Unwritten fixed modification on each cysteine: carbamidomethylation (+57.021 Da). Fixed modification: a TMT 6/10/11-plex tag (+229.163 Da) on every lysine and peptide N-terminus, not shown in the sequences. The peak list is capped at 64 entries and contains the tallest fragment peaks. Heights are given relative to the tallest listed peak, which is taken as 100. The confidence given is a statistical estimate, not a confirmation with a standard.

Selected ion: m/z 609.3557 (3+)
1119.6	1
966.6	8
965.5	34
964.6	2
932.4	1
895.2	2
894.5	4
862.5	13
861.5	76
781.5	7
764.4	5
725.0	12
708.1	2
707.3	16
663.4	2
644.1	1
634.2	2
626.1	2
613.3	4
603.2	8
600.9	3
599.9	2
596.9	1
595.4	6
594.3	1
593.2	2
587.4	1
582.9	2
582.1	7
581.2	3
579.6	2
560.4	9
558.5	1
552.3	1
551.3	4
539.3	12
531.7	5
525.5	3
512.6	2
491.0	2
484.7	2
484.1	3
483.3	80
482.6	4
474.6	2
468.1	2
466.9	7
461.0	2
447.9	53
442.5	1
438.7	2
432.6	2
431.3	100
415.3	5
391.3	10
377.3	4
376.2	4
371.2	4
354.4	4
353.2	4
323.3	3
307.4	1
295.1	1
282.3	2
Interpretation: GQPTPALAPGPAPAPVR (very strong, 99%)
Formula: C80[13C]4H137N22[15N]O22
Error: +2.2 ppm
Backbone bonds with an ion: 9 of 16
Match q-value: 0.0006
Source protein: DnaJ homolog subfamily B member 6 (Dnajb6, O54946)
Protein positions: 247-263
Species: Mus musculus
Residues whose order the peaks leave open: G1-Q2, P3-T4, P5-A6, P11-A12, P13-A14, P15-R17
Annotation:
1119.6	1 b10
966.6	8 b8 13C
965.5	34 b8
964.6	2 unassigned
932.4	1 unassigned
895.2	2 unassigned
894.5	4 b7
862.5	13 y9 13C
861.5	76 y9
781.5	7 b6
764.4	5 unassigned
725.0	12 unassigned
708.1	2 unassigned
707.3	16 y7
663.4	2 unassigned
644.1	1 unassigned
634.2	2 unassigned
626.1	2 unassigned
613.3	4 b4
603.2	8 unassigned
600.9	3 unassigned
599.9	2 unassigned
596.9	1 unassigned
595.4	6 b4-18
594.3	1 unassigned
593.2	2 unassigned
587.4	1 unassigned
582.9	2 unassigned
582.1	7 unassigned
581.2	3 unassigned
579.6	2 unassigned
560.4	9 b10^2
558.5	1 unassigned
552.3	1 unassigned
551.3	4 b10-18^2
539.3	12 y5
531.7	5 b9^2
525.5	3 unassigned
512.6	2 unassigned
491.0	2 unassigned
484.7	2 unassigned
484.1	3 unassigned
483.3	80 b8^2
482.6	4 unassigned
474.6	2 unassigned
468.1	2 unassigned
466.9	7 y10^2
461.0	2 unassigned
447.9	53 b7^2
442.5	1 unassigned
438.7	2 unassigned
432.6	2 unassigned
431.3	100 y9^2
415.3	5 b2
391.3	10 b6^2
377.3	4 unassigned
376.2	4 unassigned
371.2	4 y3
354.4	4 unassigned
353.2	4 y3-18
323.3	3 unassigned
307.4	1 unassigned
295.1	1 unassigned
282.3	2 unassigned

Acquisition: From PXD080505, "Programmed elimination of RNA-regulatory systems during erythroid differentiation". Species in the dataset: Homo sapiens and Mus musculus. Sample details: material: sorted blood reticulocytes; method: TMT multiplexed, SPS-MS3 with FAIMS; fraction: BPRP fraction 01. The protease used was trypsin. Fragmentation: CID. Fragments were measured at unit resolution, so match them within 0.5 m/z.